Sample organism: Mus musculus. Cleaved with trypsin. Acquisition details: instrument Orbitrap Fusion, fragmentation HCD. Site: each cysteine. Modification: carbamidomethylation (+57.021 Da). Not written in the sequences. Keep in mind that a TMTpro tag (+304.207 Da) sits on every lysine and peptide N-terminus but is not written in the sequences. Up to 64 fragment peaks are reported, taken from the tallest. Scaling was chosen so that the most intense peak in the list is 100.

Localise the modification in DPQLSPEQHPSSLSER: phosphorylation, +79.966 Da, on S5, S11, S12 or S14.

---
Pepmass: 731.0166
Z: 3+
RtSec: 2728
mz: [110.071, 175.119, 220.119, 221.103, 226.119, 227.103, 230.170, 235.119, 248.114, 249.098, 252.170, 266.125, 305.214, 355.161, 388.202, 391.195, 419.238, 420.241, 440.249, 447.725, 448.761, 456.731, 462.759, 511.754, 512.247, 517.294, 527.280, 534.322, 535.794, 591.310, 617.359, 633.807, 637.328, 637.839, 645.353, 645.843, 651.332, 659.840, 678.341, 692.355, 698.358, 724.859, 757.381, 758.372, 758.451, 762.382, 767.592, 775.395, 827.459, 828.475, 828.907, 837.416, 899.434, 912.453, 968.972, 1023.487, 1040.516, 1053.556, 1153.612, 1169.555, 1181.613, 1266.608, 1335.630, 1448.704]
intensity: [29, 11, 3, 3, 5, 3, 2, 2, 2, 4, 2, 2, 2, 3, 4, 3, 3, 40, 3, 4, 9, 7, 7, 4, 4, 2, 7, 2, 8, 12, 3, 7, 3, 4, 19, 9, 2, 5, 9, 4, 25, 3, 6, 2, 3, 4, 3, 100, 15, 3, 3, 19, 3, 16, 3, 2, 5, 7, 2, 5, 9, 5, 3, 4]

Assigned site S5: DPQLS(ph)PEQHPSSLSER. When tested against y6 at 678.341, y7 at 775.395 and y8 at 912.453, the placement at S5 holds and the placement at S11 does not. A fit to y5 at 591.310, y7 at 775.395 and y8 at 912.453 is obtained with S5 and not with S12. The ions y5 at 591.310, y7 at 775.395 and y8 at 912.453 fit S5 and not S14.

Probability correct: 99%
Annotation: 175.119 -> y1 | 391.195 -> y3 | 591.310 -> y5 | 678.341 -> y6 | 775.395 -> y7 | 388.202 -> y7++ | 912.453 -> y8 | 456.731 -> y8++ | 1040.516 -> y9 | 1169.555 -> y10 | 1266.608 -> y11 | 633.807 -> y11++ | 420.241 -> b1 | 517.294 -> b2 | 645.353 -> b3 | 757.381 -> y7-H2O | 758.372 -> y7-NH3 | 447.725 -> y8-H2O++ | 1023.487 -> y9-NH3 | 511.754 -> y9-H2O++ | 512.247 -> y9-NH3++ | 1335.630 -> y12-H3PO4 | 1448.704 -> y13-H3PO4 | 724.859 -> y13-H3PO4++ | 837.416 -> y15-H3PO4++ | 827.459 -> b5-H3PO4 | 1053.556 -> b7-H3PO4 | 1181.613 -> b8-H3PO4 | 659.840 -> b9-H3PO4++ | 617.359 -> a3 | 698.358 -> precursor-H3PO4+++ | 226.119 -> int PQ | 227.103 -> int PE | 235.119 -> int HP | 266.125 -> int QH | 355.161 -> int PEQ | 110.071 -> immonium H | 305.214 -> whole tag